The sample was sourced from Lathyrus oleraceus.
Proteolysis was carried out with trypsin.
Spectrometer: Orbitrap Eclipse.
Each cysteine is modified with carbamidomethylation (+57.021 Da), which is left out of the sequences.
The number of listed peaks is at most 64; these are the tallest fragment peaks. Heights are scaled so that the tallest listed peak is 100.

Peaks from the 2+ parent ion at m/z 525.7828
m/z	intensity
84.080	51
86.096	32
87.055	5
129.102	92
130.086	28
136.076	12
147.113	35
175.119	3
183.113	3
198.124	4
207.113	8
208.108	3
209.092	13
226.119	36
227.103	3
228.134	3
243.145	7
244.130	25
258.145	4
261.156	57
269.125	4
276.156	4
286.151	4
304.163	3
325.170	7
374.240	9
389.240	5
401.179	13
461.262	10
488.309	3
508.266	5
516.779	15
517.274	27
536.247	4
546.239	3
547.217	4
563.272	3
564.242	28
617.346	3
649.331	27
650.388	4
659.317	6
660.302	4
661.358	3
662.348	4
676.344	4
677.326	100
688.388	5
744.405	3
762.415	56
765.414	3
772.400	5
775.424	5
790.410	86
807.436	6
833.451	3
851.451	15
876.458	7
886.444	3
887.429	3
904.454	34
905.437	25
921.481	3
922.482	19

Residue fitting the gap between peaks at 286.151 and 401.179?
A gap of 115.028 fits aspartate (D), residue mass 115.027.

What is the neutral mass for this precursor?
In daltons, 1049.551, from (m/z − 1.00728) × 2.

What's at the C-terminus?
Lysine, K.

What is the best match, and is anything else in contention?
ERDYLINK 99%

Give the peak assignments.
{"147.11": "y1", "261.16": "y2", "374.24": "y3", "650.39": "y5", "765.41": "y6", "461.26": "y7++", "286.15": "b2", "401.18": "b3", "564.24": "b4", "677.33": "b5", "790.41": "b6", "904.45": "b7", "129.10": "y1-H2O", "130.09": "y1-NH3", "243.15": "y2-H2O", "244.13": "y2-NH3", "269.13": "b2-NH3", "547.22": "b4-NH3", "659.32": "b5-H2O", "660.30": "b5-NH3", "772.40": "b6-H2O", "886.44": "b7-H2O", "887.43": "b7-NH3", "536.25": "a4", "649.33": "a5", "762.42": "a6", "876.46": "a7", "516.78": "precursor-H2O++", "517.27": "precursor-NH3++", "228.13": "int(IN)", "84.08": "immonium K-NH3", "86.10": "immonium L/I", "87.06": "immonium N", "136.08": "immonium Y"}
Likely also present: KAYAEVLEK (2+, m/z 525.80): y2 276.16, y3 389.24, y4 488.31, b6 662.35, y6 688.39, y7 851.45